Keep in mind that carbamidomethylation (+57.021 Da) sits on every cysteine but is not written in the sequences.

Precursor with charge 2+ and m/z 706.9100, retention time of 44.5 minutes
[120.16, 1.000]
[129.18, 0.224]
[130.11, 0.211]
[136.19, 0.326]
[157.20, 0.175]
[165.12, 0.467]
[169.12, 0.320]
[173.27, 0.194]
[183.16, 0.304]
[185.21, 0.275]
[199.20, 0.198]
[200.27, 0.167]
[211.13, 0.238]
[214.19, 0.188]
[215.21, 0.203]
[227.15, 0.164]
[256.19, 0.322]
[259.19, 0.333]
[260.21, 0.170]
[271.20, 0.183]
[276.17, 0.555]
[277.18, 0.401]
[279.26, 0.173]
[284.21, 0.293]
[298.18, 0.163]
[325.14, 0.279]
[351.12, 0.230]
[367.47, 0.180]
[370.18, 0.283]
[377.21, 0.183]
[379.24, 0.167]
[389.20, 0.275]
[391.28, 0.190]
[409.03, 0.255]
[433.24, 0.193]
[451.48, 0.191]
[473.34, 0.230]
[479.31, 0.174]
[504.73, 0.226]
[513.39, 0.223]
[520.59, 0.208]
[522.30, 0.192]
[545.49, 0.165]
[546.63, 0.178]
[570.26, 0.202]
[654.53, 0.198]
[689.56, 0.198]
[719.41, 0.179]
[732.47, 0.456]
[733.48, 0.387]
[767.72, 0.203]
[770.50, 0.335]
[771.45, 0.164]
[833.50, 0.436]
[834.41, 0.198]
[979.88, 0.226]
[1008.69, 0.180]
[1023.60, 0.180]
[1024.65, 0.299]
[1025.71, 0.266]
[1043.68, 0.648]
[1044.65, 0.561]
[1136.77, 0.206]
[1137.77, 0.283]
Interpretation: VGVNPITPDFLLK
Assignment confidence: 99%
Calculated monoisotopic mass: 1411.8075 Da | Error: -1.5 ppm | Share of listed intensity explained: 25% | Bonds covered: 6 of 12 | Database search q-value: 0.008 | Neutral mass: 1411.805 Da
Fragment annotation: 260.21 (y2), 732.47 (y6), 833.50 (y7), 1043.68 (y9), 522.30 (y9++), 157.20 (b2), 256.19 (b3), 370.18 (b4), 1023.60 (b10-NH3), 129.18 (a2 or y1-H2O), 120.16 (imm(F)), 834.41 (y7 isotope)

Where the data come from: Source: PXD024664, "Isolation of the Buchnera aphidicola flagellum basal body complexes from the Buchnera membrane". Species sampled: Buchnera aphidicola str. APS (Acyrthosiphon pisum). Tests a procedure to isolate flagellum basal body complexes from the membrane of the aphid endosymbiont Buchnera aphidicola. Samples were taken at five successive purification steps (lysate, pH 10, first spin, third spin, final pellet) and analysed by proteomics to follow the enrichment of flagellum-related proteins. The sample: strain: APS (symbiont of Acyrthosiphon pisum); material: Buchnera cells isolated from pea aphids; host: Acyrthosiphon pisum line LSR1, 4th instar. Protease: trypsin. Note that the instrument was Orbitrap Fusion. The fragment scans are low resolution (about ±0.5 m/z).